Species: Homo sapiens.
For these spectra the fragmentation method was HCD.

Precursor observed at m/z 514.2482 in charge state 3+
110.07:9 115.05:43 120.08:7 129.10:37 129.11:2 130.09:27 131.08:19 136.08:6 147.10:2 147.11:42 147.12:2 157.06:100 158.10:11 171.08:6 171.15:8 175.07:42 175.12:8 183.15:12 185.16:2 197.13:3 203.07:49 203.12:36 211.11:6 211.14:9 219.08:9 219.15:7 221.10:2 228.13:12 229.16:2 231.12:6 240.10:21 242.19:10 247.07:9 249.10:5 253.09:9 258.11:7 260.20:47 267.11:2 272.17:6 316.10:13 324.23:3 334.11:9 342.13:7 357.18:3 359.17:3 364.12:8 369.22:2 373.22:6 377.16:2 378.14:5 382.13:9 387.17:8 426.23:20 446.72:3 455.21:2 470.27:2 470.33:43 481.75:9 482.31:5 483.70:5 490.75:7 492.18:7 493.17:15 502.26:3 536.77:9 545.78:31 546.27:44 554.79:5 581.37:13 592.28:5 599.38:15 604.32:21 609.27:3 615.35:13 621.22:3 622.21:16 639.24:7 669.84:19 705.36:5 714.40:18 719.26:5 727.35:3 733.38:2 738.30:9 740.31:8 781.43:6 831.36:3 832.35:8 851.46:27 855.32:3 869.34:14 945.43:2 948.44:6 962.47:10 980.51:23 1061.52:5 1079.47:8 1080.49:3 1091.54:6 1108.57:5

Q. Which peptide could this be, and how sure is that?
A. SDMVQEHDEPILK, probability 99%

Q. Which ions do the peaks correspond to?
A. 147.11 = y1 | 260.20 = y2 | 470.33 = y4 | 599.38 = y5 | 714.40 = y6 | 851.46 = y7 | 426.23 = y7^2+ | 980.51 = y8 | 490.75 = y8^2+ | 554.79 = y9^2+ | 604.32 = y10^2+ | 669.84 = y11^2+ | 727.35 = y12^2+ | 203.07 = b2 | 334.11 = b3 | 129.10 = y1-H2O | 130.09 = y1-NH3 | 242.19 = y2-H2O | 581.37 = y5-H2O | 481.75 = y8-H2O^2+ | 1091.54 = y9-NH3 | 545.78 = y9-H2O^2+ | 546.27 = y9-NH3^2+ | 316.10 = b3-H2O | 175.07 = a2 | 183.15 = int(PI-CO) | 203.12 = int(MV-CO) | 211.14 = int(PI) | 219.08 = int(DM-CO) | 228.13 = int(VQ) | 231.12 = int(MV) | 240.10 = int(QE-H2O) | 247.07 = int(DM) | 249.10 = int(EH-H2O) | 253.09 = int(HD) | 258.11 = int(QE) | 267.11 = int(EH) | 324.23 = int(PIL) | 342.13 = int(DEP) | 357.18 = int(VQE) | 359.17 = int(MVQ) | 364.12 = int(EHD-H2O) | 382.13 = int(EHD) | 455.21 = int(DEPI) | 110.07 = immonium H

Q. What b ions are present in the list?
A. b2 and b3.